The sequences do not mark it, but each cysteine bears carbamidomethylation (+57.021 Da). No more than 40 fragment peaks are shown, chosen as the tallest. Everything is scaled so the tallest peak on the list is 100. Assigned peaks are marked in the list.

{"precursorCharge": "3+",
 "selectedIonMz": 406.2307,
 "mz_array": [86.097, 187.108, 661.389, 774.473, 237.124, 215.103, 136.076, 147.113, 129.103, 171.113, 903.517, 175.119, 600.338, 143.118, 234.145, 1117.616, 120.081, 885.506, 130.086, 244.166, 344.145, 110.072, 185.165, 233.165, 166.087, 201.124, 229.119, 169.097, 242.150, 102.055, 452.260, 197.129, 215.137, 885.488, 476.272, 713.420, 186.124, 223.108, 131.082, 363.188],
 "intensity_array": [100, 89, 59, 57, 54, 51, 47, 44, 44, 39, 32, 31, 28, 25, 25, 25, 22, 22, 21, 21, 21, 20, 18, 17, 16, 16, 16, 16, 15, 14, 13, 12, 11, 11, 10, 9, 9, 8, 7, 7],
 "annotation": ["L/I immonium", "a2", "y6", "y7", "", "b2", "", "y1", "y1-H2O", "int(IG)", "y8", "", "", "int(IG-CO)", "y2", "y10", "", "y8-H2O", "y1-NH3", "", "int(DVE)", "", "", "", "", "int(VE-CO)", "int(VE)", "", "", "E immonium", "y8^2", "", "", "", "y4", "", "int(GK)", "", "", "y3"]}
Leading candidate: VDVEIGKIESK [0.99]
Modified residues: none
Chemical formula: C53H93N13O19
Error: -0.7 ppm
Intensity explained: 67%
Bond coverage: 9 of 10
Precursor neutral mass: 1215.670 Da

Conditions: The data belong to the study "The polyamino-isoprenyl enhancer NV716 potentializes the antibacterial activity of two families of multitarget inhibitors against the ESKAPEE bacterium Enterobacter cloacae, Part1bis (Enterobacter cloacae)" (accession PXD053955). The specimen is from Enterobacter cloacae. The sample: strain: ATCC 23355; material: cell lysate; extract: streptavidin enrichment of click-labelled proteins. Proteins were proteolysed with trypsin. Instrument for these spectra: Q Exactive Plus. Fragment m/z values are singly charged equivalents where a charge could be assigned, and as recorded otherwise.